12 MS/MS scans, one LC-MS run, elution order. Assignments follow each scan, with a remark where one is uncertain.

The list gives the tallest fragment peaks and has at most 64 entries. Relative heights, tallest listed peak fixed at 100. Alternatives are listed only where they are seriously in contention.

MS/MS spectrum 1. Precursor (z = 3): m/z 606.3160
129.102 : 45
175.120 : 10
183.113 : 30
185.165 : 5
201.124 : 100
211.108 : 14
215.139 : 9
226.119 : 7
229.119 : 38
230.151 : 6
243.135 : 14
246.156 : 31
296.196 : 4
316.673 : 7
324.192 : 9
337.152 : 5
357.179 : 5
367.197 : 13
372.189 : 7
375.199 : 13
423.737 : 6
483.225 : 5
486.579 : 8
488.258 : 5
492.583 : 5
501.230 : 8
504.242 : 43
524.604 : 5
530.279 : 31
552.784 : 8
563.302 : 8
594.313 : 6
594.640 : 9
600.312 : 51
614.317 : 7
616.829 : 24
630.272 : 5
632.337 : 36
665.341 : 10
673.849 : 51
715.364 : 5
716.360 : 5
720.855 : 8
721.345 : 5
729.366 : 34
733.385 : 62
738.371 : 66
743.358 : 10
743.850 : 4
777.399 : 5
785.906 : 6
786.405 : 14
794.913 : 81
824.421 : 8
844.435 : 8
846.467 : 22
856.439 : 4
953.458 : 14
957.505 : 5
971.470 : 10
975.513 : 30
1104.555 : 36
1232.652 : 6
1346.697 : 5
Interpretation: EVIENKEEITKEEAR
Chance of being right: 99%
Runners-up: -
Error: +2.6 ppm | Share of listed intensity explained: 82% | From protein: Proteasome subunit beta (psmb4, A8E7N8)
Interpreted peaks: 175.120 y1, 246.156 y2, 375.199 y3, 504.242 y4, 632.337 y5, 316.673 y5++, 733.385 y6, 367.197 y6++, 846.467 y7, 423.737 y7++, 975.513 y8, 488.258 y8++, 1104.555 y9, 552.784 y9++, 1232.652 y10, 616.829 y10++, 1346.697 y11, 673.849 y11++, 738.371 y12++, 492.583 y12+++, 794.913 y13++, 530.279 y13+++, 563.302 y14+++, 229.119 b2, 971.470 b8, 716.360 y6-NH3, 957.505 y8-H2O, 665.341 y11-NH3++, 729.366 y12-H2O++, 785.906 y13-H2O++, 211.108 b2-H2O, 324.192 b3-H2O, 824.421 b7-H2O, 953.458 b8-H2O, 201.124 a2, 600.312 precursor-H2O+++, 215.139 int IT, 230.151 int TK, 243.135 int IE, 357.179 int IEN, 372.189 int ENK, 501.230 int ENKE

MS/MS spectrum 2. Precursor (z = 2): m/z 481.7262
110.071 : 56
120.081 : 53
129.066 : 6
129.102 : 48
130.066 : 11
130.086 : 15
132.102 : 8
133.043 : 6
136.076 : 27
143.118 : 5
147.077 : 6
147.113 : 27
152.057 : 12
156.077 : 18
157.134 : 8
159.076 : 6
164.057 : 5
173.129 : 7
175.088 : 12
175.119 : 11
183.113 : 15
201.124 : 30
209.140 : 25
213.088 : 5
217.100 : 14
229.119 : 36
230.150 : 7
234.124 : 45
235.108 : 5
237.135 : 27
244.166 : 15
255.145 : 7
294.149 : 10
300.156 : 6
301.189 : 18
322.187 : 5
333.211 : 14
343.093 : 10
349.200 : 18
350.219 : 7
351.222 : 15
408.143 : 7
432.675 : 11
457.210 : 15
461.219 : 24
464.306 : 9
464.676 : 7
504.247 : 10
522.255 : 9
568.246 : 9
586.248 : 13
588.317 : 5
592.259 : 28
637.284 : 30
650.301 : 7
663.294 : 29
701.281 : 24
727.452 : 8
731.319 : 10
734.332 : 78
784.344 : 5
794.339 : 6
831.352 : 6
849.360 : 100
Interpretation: IDAAMC[Carbamidomethyl]GPK
Chance of being right: 99%
Runners-up: -
Error: +1.8 ppm | Share of listed intensity explained: 43% | From protein: Hemopexin (hpx, Q6PHG2)
Interpreted peaks: 147.113 y1, 244.166 y2, 301.189 y3, 461.219 y4, 592.259 y5, 663.294 y6, 734.332 y7, 849.360 y8, 229.119 b2, 300.156 b3, 129.102 y1-H2O, 130.086 y1-NH3, 831.352 y8-H2O, 701.281 b7-H2O, 201.124 a2, 133.043 immonium C(cam)

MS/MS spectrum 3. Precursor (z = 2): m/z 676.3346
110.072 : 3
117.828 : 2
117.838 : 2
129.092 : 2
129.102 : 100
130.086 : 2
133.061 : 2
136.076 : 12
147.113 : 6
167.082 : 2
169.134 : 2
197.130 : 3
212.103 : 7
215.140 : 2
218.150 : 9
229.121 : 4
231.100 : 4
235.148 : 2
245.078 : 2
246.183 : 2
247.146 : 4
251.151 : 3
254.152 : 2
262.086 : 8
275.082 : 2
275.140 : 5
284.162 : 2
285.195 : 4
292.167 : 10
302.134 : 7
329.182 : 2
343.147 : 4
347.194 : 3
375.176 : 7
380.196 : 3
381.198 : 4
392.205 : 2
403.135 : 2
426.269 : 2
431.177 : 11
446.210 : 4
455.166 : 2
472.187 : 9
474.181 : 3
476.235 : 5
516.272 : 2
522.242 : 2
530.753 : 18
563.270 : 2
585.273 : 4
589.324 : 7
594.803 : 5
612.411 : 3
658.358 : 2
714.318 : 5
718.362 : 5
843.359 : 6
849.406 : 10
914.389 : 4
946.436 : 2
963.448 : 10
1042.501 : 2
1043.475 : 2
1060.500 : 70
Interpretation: YKPNMELEEAK
Chance of being right: 99%
Runners-up: -
Error: +4.2 ppm | Share of listed intensity explained: 71% | From protein: Proteasome subunit beta (psmb10, F1QR78)
Interpreted peaks: 147.113 y1, 218.150 y2, 347.194 y3, 476.235 y4, 589.324 y5, 718.362 y6, 849.406 y7, 963.448 y8, 1060.500 y9, 530.753 y9++, 594.803 y10++, 292.167 b2, 129.102 y1-H2O, 130.086 y1-NH3, 329.182 y3-H2O, 1043.475 y9-NH3, 522.242 y9-NH3++, 275.140 b2-NH3, 212.103 int PN, 343.147 int PNM, 472.187 int PNME, 585.273 int PNMEL, 714.318 int PNMELE, 136.076 immonium Y

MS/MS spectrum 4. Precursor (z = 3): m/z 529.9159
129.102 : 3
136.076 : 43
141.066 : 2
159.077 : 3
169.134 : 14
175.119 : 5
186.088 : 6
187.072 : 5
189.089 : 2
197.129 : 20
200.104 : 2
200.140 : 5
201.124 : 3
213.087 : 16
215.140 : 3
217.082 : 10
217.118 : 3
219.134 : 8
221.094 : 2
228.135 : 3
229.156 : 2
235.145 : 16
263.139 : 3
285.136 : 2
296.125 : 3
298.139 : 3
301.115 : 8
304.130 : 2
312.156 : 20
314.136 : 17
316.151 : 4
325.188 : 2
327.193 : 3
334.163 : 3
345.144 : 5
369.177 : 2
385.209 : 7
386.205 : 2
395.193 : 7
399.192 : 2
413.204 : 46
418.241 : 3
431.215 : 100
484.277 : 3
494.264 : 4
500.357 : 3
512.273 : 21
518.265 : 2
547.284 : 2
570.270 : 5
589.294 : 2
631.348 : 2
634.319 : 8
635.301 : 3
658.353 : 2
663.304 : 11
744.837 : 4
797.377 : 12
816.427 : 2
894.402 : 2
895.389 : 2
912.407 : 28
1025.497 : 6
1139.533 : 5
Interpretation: VYGENIDYSEKDR
Chance of being right: 99%
Runners-up: -
Error: +2.9 ppm | Share of listed intensity explained: 30% | From protein: Sodium/potassium-transporting ATPase subunit beta (atp1b1a, Q6NYH5)
Interpreted peaks: 175.119 y1, 418.241 y3, 547.284 y4, 634.319 y5, 797.377 y6, 399.192 y6++, 912.407 y7, 1025.497 y8, 1139.533 y9, 570.270 y9++, 663.304 y11++, 744.837 y12++, 263.139 b2, 894.402 y7-H2O, 895.389 y7-NH3, 235.145 a2, 301.115 int GEN, 136.076 immonium Y

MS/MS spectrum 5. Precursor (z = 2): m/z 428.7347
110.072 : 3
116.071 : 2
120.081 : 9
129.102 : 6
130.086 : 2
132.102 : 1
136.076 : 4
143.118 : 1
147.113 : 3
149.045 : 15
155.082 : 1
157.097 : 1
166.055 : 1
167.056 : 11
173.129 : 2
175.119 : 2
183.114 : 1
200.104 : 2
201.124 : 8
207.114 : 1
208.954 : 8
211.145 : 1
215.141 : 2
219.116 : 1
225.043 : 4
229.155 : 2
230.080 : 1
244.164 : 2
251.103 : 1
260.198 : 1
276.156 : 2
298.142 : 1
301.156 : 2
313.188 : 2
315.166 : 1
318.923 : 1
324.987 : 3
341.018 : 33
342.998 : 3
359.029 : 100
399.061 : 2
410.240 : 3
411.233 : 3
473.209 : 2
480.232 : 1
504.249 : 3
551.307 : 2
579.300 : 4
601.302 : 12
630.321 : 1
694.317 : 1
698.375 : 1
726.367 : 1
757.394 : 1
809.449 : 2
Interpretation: VGVPPMEK
Chance of being right: 90%
Runners-up: -
Error: +2.8 ppm | Share of listed intensity explained: 11% | From protein: Trifunctional enzyme subunit beta, mitochondrial (hadhb, Q7ZTH6)
Interpreted peaks: 147.113 y1, 276.156 y2, 504.249 y4, 601.302 y5, 301.156 y5++, 757.394 y7, 157.097 b2, 130.086 y1-NH3, 129.102 a2

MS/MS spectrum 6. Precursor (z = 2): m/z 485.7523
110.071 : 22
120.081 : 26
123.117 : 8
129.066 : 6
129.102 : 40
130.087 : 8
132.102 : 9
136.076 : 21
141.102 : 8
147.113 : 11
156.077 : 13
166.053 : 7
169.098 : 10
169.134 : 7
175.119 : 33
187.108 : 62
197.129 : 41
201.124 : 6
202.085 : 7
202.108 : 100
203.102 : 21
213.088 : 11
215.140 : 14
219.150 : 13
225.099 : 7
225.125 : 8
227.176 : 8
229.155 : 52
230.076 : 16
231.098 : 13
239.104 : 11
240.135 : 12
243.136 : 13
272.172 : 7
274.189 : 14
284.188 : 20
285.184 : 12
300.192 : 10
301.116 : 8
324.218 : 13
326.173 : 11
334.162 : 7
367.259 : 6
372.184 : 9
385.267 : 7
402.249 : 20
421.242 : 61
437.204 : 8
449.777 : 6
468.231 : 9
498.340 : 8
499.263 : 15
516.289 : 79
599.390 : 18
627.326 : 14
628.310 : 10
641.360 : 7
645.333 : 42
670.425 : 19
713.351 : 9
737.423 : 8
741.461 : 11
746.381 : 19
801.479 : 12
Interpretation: [Gln->pyro-Glu]-QLTENQVR
Chance of being right: 50%
Runners-up: [Gln->pyro-Glu]-QITENQVR 50%
Interpreted peaks, taking the likeliest candidate: 175.119 y1, 274.189 y2, 402.249 y3, 516.289 y4, 645.333 y5, 746.381 y6, 225.125 b2, 326.173 b3, 499.263 y4-NH3, 627.326 y5-H2O, 628.310 y5-NH3, 437.204 b4-H2O, 197.129 a2

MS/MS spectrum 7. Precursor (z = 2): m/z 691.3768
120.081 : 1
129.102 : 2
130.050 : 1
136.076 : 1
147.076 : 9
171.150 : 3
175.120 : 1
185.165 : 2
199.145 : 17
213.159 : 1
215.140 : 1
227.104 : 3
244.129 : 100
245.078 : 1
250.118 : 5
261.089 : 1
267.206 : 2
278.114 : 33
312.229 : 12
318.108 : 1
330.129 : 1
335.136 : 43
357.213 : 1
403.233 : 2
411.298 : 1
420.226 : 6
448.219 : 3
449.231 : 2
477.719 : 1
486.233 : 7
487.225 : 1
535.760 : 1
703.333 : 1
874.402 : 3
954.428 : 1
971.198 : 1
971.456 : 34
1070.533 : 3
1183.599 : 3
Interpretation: VVIVPGNGAGDVER
Chance of being right: 99%
Runners-up: -
Error: +2.1 ppm | Share of listed intensity explained: 28% | From protein: Retinoblastoma-binding protein 9 (rbbp9, Q1MT41)
Interpreted peaks: 175.120 y1, 403.233 y3, 703.333 y7, 874.402 y9, 971.456 y10, 486.233 y10++, 1070.533 y11, 535.760 y11++, 1183.599 y12, 199.145 b2, 312.229 b3, 411.298 b4, 954.428 y10-NH3, 477.719 y10-NH3++, 171.150 a2

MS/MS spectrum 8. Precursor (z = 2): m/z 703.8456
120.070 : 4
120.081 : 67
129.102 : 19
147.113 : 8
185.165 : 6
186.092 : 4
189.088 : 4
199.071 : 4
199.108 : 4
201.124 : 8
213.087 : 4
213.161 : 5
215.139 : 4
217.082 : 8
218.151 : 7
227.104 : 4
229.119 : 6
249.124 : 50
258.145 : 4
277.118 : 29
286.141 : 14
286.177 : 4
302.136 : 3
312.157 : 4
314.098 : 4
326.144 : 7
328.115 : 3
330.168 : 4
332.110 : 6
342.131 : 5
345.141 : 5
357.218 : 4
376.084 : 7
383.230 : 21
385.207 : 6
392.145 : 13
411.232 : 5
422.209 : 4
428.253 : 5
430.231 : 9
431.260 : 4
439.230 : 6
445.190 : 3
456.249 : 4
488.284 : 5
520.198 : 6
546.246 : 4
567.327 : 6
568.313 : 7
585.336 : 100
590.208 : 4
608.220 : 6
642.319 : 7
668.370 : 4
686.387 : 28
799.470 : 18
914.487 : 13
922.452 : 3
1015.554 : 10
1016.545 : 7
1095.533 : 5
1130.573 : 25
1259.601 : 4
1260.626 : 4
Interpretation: FEDTDLTPGGNLK
Chance of being right: 99%
Runners-up: -
Error: +2.9 ppm | Share of listed intensity explained: 73% | From protein: Uncharacterized protein si:rp71-36a1.3 (si:rp71-36a1.3, A0A8M1RTG2)
Interpreted peaks: 147.113 y1, 431.260 y4, 488.284 y5, 585.336 y6, 686.387 y7, 799.470 y8, 914.487 y9, 1015.554 y10, 1130.573 y11, 1259.601 y12, 277.118 b2, 392.145 b3, 608.220 b5, 129.102 y1-H2O, 357.218 y3-NH3, 568.313 y6-NH3, 668.370 y7-H2O, 590.208 b5-H2O, 249.124 a2, 189.088 int DT-CO, 199.071 int DT-H2O, 199.108 int TP, 201.124 int DL-CO, 215.139 int LT, 217.082 int DT, 229.119 int DL, 312.157 int TDL-H2O, 314.098 int DTD-H2O, 326.144 int PGGN, 330.168 int TDL, 332.110 int DTD, 439.230 int PGGNL, 120.081 immonium F

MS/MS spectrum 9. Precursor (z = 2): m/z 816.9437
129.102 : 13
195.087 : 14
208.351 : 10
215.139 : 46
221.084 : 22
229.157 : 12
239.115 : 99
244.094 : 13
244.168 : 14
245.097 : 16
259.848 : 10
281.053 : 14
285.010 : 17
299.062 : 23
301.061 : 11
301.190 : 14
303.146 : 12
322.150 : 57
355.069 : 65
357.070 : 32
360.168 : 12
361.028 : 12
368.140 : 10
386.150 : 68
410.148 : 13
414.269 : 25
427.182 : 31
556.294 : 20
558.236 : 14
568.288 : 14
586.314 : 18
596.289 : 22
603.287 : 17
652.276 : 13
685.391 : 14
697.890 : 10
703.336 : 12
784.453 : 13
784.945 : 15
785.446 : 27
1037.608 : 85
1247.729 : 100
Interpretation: THM[Oxidation]PLPGVVVGDIGPK
Chance of being right: 99%
Runners-up: -
Error: +1.4 ppm | Share of listed intensity explained: 57% | From protein: Acyl-coenzyme A oxidase (acox1, F1R071)
Interpreted peaks: 244.168 y2, 301.190 y3, 414.269 y4, 586.314 y6, 685.391 y7, 784.453 y8, 1037.608 y11, 1247.729 y13, 697.890 y14++, 239.115 b2, 386.150 b3, 596.289 b5, 129.102 y1-H2O, 322.150 b3-CH4SO, 368.140 b3-H2O, 784.945 precursor-CH4SO++, 245.097 int M[Oxidation]P, 785.446 precursor-CH4SO++ 13C

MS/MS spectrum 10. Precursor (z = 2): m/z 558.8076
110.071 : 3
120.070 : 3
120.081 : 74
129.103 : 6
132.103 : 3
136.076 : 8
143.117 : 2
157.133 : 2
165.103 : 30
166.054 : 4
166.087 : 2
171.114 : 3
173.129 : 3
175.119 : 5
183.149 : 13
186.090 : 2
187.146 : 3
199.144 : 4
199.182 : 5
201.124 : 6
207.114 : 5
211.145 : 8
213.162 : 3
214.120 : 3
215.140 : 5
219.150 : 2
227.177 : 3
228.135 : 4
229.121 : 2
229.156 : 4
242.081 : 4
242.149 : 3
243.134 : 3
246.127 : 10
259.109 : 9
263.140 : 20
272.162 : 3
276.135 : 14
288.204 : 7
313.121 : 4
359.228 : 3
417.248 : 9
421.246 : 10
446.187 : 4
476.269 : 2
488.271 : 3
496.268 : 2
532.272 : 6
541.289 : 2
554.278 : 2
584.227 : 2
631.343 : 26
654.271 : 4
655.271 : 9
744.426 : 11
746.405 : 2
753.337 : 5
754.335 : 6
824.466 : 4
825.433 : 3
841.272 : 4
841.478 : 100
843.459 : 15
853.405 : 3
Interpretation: FQPIVDELR
Chance of being right: 99%
Runners-up: -
Error: +2.8 ppm | Share of listed intensity explained: 57%
Interpreted peaks: 175.119 y1, 288.204 y2, 417.248 y3, 532.272 y4, 631.343 y5, 744.426 y6, 841.478 y7, 421.246 y7++, 276.135 b2, 476.269 y8-H2O++, 259.109 b2-NH3, 183.149 int PI-CO, 211.145 int PI, 213.162 int IV, 215.140 int EL-CO, 243.134 int EL, 120.081 immonium F

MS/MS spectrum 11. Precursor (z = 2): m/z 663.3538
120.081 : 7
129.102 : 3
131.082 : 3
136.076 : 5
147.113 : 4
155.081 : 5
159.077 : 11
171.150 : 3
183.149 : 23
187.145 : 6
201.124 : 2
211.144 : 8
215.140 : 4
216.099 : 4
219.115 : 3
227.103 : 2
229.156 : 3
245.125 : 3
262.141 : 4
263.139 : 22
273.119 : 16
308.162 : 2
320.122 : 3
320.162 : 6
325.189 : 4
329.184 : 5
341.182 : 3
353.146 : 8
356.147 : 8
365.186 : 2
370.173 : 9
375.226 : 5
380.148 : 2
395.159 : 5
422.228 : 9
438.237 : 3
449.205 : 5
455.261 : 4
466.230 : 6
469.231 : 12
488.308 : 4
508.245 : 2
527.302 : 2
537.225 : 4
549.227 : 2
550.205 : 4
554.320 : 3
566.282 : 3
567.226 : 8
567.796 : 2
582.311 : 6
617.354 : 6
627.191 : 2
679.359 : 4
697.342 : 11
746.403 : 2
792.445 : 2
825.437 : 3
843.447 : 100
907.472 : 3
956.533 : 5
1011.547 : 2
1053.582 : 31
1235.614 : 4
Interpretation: TGNPIPEELLDK
Chance of being right: 99%
Runners-up: -
Error: +4.2 ppm | Share of listed intensity explained: 69% | From protein: Thimet oligopeptidase isoform X1 (thop1, A0AC58GQ34)
Interpreted peaks: 147.113 y1, 262.141 y2, 375.226 y3, 488.308 y4, 617.354 y5, 746.403 y6, 843.447 y7, 422.228 y7++, 956.533 y8, 1053.582 y9, 527.302 y9++, 159.077 b2, 273.119 b3, 370.173 b4, 129.102 y1-H2O, 365.186 y6-NH3++, 825.437 y7-H2O, 353.146 b4-NH3, 466.230 b5-NH3, 131.082 a2, 245.125 a3, 183.149 int PI-CO, 211.144 int PI, 227.103 int PE, 325.189 int NPI, 356.147 int PEE, 469.231 int IPEE, 566.282 int PIPEE, 582.311 int PEELL, 697.342 int PEELLD

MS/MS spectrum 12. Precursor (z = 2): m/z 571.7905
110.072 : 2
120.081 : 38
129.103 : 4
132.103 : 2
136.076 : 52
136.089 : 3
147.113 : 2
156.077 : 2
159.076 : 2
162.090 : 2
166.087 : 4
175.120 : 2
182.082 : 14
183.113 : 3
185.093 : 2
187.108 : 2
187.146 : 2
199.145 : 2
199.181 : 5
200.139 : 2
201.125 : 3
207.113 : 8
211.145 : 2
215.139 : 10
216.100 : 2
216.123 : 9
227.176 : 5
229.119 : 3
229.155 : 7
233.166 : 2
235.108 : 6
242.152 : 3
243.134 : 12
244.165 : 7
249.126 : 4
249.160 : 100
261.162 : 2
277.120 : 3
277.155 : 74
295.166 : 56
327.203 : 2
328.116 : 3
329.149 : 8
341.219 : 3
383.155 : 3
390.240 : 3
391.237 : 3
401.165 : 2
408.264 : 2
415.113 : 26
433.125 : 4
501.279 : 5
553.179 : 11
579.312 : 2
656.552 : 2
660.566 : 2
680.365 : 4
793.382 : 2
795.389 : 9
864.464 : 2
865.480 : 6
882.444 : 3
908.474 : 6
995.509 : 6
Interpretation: FSLDTTSFPK
Chance of being right: 99%
Runners-up: -
Error: +0.8 ppm | Share of listed intensity explained: 16%
Interpreted peaks: 147.113 y1, 244.165 y2, 391.237 y3, 579.312 y5, 680.365 y6, 795.389 y7, 908.474 y8, 995.509 y9, 235.108 b2, 129.103 y1-H2O, 207.113 a2, 120.081 immonium F

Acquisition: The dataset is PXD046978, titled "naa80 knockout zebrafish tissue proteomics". The analysed material came from Danio rerio. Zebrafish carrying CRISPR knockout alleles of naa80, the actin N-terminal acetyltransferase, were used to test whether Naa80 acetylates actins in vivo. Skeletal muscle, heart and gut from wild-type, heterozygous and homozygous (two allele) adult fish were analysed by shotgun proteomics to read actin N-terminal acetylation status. Experimental condition: material: gut; genotype: wild type. Protein digestion was performed with trypsin. Measured on Orbitrap Exploris 480 (HCD).